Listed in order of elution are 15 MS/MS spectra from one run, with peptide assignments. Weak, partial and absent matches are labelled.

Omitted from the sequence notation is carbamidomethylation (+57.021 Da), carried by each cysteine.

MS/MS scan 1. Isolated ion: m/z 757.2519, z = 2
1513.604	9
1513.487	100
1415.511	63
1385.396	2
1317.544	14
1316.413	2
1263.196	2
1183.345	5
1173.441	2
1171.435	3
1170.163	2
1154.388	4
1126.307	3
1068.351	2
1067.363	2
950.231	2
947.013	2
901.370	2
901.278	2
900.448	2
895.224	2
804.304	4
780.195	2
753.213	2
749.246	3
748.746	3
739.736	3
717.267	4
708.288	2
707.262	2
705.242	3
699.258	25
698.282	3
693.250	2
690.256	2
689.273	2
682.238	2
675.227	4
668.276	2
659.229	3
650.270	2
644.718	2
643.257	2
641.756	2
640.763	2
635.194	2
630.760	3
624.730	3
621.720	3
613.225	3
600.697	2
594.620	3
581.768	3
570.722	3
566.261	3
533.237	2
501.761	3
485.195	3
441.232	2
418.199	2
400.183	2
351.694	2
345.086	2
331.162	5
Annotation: prec at 1513.49, y10 at 1183.35, b3 at 331.16, b11-H3PO4 at 1154.39, y5 at 613.23, prec-NH3^2 13C at 749.25, prec-NH3^2 at 748.75, y9 at 1126.31, y6-H3PO4 at 682.24, y11-H3PO4^2 at 600.70, b10-H3PO4 at 1067.36, b8 at 901.28, y12 at 1385.40, y4-H3PO4 at 418.20
Peptide call: KSDGACDS(ph)PS(ph)SDK
How sure: about even
Next best: KSDGACDS(ph)PSS(ph)DK (less likely)

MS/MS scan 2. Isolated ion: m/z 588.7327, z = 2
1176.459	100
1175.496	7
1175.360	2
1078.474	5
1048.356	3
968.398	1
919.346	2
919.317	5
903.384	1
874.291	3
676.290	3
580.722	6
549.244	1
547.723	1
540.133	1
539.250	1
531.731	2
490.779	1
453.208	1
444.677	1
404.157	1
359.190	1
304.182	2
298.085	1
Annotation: prec at 1176.46, y7 at 919.32, b6 at 874.29, y6 at 676.29, y8 at 1048.36
Peptide call: KEY(ph)EEDGAR
How sure: highly likely
Next best: nothing close
Elemental formula: C45H70N13O22P
Backbone bonds with an ion: 4 of 8
Order not shown by the fragments: E4-D6, G7-R9

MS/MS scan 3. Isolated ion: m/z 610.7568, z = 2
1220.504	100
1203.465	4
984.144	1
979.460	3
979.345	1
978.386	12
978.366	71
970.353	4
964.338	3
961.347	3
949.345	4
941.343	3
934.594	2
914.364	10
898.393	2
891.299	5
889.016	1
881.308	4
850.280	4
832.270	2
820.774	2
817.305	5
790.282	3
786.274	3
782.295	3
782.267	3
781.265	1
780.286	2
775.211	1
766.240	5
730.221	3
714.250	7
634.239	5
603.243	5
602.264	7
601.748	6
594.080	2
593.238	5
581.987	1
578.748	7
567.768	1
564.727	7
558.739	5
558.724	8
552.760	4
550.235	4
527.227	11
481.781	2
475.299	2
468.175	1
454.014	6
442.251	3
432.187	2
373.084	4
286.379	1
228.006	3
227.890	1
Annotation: prec at 1220.50, y7 at 978.37, y7-CH4SO at 914.36, prec-H2O^2 at 601.75, y6 at 881.31, y7-NH3 at 961.35
Peptide call: NKPTM(ox)NY(ph)EK
How sure: highly likely
Next best: nothing close
Elemental formula: C48H78N13O20PS
Backbone bonds with an ion: 2 of 8
Order not shown by the fragments: N1-K2, T4-K9

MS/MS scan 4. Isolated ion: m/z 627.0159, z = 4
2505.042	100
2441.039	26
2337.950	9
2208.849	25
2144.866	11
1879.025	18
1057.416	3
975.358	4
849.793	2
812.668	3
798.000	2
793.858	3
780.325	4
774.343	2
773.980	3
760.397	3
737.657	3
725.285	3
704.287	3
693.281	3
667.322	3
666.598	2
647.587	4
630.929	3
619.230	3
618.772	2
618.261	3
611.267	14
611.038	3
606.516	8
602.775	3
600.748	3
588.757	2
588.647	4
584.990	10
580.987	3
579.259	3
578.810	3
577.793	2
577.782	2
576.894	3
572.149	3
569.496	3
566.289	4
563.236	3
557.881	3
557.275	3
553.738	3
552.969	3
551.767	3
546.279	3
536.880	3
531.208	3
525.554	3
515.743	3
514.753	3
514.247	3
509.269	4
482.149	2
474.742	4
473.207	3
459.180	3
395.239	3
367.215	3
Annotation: y22 at 2208.85, y23^4 at 584.99, b5 at 509.27, y7 at 975.36, b6 at 566.29, y22^4 at 552.97, y15^3 at 557.88, b13-NH3^2 at 514.75, y16^3 at 576.89, b13-H2O^2 at 514.25
Peptide call: APKPDGPGGGPGGSHM(ox)GGNY(ph)GDDRR
How sure: highly likely
Next best: nothing close
Elemental formula: C98H150N35O39PS
Backbone bonds with an ion: 7 of 24
Order not shown by the fragments: A1-P2, P4-D5, P7-G9, P11-G18, N19-R25

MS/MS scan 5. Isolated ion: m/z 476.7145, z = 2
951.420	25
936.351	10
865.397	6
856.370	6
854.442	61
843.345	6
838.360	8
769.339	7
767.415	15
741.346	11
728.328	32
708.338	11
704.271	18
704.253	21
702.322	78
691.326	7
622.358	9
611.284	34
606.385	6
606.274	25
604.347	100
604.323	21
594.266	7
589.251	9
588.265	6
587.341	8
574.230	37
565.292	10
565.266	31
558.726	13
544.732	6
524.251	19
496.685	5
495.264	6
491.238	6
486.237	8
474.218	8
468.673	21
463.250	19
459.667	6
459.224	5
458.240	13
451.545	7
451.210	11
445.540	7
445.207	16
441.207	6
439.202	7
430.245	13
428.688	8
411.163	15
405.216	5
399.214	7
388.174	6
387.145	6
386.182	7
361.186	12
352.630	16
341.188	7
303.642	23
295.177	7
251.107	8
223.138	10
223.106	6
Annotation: y5-H3PO4 at 604.35, y5 at 702.32, y4 at 574.23, b5-H3PO4 at 611.28, b4-H2O at 524.25, y3 at 411.16, y6-H3PO4 at 767.42, b3-H2O at 361.19, b6-H3PO4 at 708.34, b2 at 251.11, y6 at 865.40, a2 at 223.11
Peptide call: SYKYS(ph)PK
How sure: almost certain
Next best: nothing close
Elemental formula: C41H62N9O15P
Backbone bonds with an ion: 4 of 6
Order not shown by the fragments: S5-K7

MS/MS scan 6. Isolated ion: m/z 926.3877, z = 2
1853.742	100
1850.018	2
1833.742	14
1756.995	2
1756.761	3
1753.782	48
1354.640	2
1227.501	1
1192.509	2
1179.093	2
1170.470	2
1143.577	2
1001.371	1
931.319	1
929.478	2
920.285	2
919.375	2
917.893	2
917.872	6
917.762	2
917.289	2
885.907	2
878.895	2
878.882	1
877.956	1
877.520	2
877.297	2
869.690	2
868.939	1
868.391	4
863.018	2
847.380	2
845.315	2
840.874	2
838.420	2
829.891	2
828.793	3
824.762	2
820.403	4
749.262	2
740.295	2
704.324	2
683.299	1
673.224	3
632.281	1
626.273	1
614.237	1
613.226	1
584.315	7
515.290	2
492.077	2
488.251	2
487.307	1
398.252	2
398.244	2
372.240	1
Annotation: b6-H3PO4 at 584.32, prec-NH3^2 at 917.87, b5 at 515.29, y6 at 740.30, y10 at 1170.47, b11 at 1227.50
Peptide call: SSARLS(ph)QSSQDSS(ph)PVR
How sure: about even
Next best: SSARLS(ph)QSSQDS(ph)SPVR (less likely); S(ph)SARLSQSSQDSS(ph)PVR (less likely); SS(ph)ARLSQSSQDSS(ph)PVR (less likely)

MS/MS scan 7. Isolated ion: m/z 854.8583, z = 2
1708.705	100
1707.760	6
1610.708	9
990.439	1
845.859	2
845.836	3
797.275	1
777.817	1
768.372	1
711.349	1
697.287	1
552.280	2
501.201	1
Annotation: prec at 1708.71, b5 at 552.28, prec-H2O^2 at 845.86, y13^2 at 697.29, y10 at 990.44
Peptide call: SVEHVS(ph)PDTADAESGK
How sure: about even
Next best: nothing close

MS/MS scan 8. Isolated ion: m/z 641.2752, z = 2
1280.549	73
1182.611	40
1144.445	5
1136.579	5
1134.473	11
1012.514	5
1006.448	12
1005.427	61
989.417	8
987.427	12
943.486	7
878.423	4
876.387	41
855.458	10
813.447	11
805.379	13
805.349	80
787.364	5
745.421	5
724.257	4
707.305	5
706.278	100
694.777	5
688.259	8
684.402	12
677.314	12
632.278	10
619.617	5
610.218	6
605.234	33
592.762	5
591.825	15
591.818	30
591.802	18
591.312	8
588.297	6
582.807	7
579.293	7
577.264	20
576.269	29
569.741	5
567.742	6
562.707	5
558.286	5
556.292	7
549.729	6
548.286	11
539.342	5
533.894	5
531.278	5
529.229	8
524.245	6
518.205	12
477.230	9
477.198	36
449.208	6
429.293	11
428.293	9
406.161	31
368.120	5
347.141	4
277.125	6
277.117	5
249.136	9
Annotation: y5 at 706.28, y6 at 805.35, y8 at 1005.43, y7 at 876.39, b4 at 477.20, y4 at 605.23, b3 at 406.16, b5 at 576.27, y3 at 518.21, y8-H2O at 987.43, b6 at 677.31, y9 at 1134.47, y9^2 at 567.74, b2 at 277.12
Peptide call: FEEAVTSY(ph)QK
How sure: almost certain
Next best: nothing close
Elemental formula: C54H81N12O22P
Backbone bonds with an ion: 7 of 9
Order not shown by the fragments: Y8-K10

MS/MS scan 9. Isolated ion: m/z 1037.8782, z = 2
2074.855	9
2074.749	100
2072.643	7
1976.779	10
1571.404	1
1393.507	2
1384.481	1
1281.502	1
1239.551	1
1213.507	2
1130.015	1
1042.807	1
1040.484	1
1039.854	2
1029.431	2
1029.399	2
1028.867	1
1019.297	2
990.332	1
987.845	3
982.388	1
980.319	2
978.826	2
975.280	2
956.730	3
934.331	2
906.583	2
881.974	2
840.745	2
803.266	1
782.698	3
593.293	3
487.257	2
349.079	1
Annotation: prec at 2074.75, y5 at 593.29, y11 at 1393.51, prec-H2O^2 at 1028.87, b12-H3PO4 at 1384.48
Peptide call: KS(ph)PSSDSWT(ph)CADTSTER
How sure: less likely
Next best: KS(ph)PSSDS(ph)WTCADTSTER (less likely)

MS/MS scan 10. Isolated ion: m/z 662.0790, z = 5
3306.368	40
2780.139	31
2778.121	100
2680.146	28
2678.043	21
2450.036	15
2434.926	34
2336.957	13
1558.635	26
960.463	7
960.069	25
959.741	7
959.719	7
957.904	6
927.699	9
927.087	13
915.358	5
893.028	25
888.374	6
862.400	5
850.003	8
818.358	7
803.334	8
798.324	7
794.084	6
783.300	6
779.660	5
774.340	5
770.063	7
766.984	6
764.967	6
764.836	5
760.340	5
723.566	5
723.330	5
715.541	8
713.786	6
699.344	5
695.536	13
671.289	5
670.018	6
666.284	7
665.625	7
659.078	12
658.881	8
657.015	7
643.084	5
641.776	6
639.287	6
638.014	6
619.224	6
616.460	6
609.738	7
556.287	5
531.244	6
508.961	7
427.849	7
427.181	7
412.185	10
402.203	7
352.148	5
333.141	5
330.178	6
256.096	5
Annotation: y23 at 2778.12, y20 at 2434.93, y22^3 at 893.03, b5-H2O at 412.19, y21^3 at 850.00, y24^3 at 959.72, y19^3 at 783.30, b18^2 at 915.36
Peptide call: VGGSEVTELSGSGHDSSY(ph)YDDRSDHERER
How sure: about even
Next best: VGGSEVTELSGSGHDSSYY(ph)DDRSDHERER (less likely); VGGSEVTELS(ph)GSGHDSSYYDDRSDHERER (less likely)

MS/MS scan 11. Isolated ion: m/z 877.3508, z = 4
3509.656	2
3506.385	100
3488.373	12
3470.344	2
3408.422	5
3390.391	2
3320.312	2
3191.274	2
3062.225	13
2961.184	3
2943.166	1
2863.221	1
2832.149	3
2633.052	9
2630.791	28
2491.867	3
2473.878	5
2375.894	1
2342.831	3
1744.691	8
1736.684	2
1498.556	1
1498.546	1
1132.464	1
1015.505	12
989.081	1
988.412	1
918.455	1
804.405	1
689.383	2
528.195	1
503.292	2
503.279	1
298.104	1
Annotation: prec at 3506.39, y26 at 3062.23, y9 at 1015.51, b21-H2O at 2473.88, y24 at 2832.15, b21 at 2491.87, b20-H2O at 2342.83, y25 at 2961.18, y27 at 3191.27, y6 at 689.38, y28 at 3320.31, y4 at 503.28, y25-H2O at 2943.17, y25-H3PO4 at 2863.22, b5-H2O at 528.20, b3-H2O at 298.10, y8 at 918.46, y7 at 804.41
Peptide call: EGEETEGS(ph)EEDDKENDKTEEMPNDSVLENK
How sure: about even
Next best: EGEETEGSEEDDKENDKT(ph)EEMPNDSVLENK (less likely); EGEET(ph)EGSEEDDKENDKTEEMPNDSVLENK (less likely)

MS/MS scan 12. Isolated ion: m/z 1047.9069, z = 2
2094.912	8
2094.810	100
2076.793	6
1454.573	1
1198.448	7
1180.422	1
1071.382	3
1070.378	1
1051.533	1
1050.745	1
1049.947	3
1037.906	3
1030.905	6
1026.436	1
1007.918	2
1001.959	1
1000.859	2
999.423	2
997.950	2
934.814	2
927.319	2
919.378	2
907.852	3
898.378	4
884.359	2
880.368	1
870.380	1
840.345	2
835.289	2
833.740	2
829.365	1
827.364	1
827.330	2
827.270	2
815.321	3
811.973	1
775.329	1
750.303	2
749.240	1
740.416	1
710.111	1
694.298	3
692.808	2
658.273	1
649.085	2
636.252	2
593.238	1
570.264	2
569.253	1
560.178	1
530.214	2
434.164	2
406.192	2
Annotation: prec at 2094.81, y11 at 1198.45, y17-H3PO4^2 at 898.38, y13-H3PO4^2 at 694.30, b5-H2O at 434.16, y4 at 406.19, y11-H2O at 1180.42, y5 at 569.25, y9 at 1070.38
Peptide call: SGGSYGTTWGAYGS(ph)NYSGDK
How sure: about even
Next best: SGGSYGTTWGAY(ph)GSNYSGDK (less likely)

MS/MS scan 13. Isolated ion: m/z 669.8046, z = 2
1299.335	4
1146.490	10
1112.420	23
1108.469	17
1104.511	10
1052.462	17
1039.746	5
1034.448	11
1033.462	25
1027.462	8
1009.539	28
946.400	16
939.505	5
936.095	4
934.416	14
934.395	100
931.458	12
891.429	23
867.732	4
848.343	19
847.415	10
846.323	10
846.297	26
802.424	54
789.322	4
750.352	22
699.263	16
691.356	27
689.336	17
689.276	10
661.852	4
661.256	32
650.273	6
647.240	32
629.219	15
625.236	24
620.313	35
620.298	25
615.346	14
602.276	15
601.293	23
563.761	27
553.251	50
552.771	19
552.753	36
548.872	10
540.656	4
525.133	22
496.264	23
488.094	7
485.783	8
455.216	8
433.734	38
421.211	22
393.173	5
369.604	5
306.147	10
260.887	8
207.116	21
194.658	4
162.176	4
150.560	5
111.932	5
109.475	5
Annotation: y8 at 934.40, y10^2 at 552.75, y6 at 620.31, y7 at 691.36, y9 at 1033.46, a2 at 207.12, b3 at 306.15, y10 at 1104.51
Peptide call: SFAVY(ph)AATATEK
How sure: highly likely
Next best: nothing close
Elemental formula: C57H88N13O22P
Backbone bonds with an ion: 5 of 11
Order not shown by the fragments: S1-F2, A7-K12

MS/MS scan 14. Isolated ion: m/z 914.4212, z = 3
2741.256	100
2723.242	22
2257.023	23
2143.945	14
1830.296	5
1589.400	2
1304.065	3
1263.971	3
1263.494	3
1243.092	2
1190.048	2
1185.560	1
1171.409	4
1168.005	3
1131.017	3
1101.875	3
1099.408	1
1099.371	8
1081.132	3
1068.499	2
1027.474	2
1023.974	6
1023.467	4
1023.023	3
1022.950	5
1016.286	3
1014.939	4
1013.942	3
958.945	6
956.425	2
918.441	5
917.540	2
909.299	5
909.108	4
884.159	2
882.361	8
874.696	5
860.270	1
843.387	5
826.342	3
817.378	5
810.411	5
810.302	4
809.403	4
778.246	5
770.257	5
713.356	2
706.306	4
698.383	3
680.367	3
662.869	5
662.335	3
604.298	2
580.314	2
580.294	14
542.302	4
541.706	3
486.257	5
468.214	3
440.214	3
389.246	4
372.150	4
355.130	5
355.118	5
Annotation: prec at 2741.26, y18 at 2257.02, y17 at 2143.95, y16^2 at 1022.95, b3-NH3 at 355.13, y13-H2O^2 at 843.39, y4-H2O at 486.26, b3 at 372.15, b7-NH3 at 809.40, y3 at 389.25, b4-NH3 at 468.21, b19-H2O^2 at 1168.01, y16-H2O^2 at 1013.94, b6-NH3 at 680.37, b5-H2O at 580.31, y19^2 at 1185.56
Peptide call: QENILVEPDTDEQRDY(ph)VIDLEK
How sure: about even
Next best: nothing close

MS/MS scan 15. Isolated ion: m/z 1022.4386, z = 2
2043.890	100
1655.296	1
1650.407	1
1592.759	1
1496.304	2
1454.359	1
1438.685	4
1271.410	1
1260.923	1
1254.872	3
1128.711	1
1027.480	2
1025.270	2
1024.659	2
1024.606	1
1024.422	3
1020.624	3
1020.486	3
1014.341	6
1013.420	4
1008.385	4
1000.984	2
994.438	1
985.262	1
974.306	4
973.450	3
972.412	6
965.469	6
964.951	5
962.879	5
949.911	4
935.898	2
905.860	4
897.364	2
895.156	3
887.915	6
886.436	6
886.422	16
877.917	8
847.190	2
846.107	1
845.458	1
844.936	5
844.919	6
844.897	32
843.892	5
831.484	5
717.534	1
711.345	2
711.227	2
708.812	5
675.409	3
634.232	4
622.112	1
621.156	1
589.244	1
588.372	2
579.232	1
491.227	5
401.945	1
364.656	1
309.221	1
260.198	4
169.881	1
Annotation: y15^2 at 844.90, y16-H3PO4^2 at 886.42, y8 at 831.48, prec-H2O^2 at 1013.42, y2 at 260.20, prec-H3PO4^2 at 973.45, y6 at 675.41, y5 at 588.37
Peptide call: SST(ph)PPGES(ph)YFGVSSLQLK
How sure: more likely than not
Next best: SST(ph)PPGESY(ph)FGVSSLQLK (less likely); S(ph)STPPGES(ph)YFGVSSLQLK (less likely)

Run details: The material is from Homo sapiens. Sample conditions: strain: HEK293T; material: cell lysate; extract: TiO2 phosphopeptide enrichment. Proteins were proteolysed with trypsin.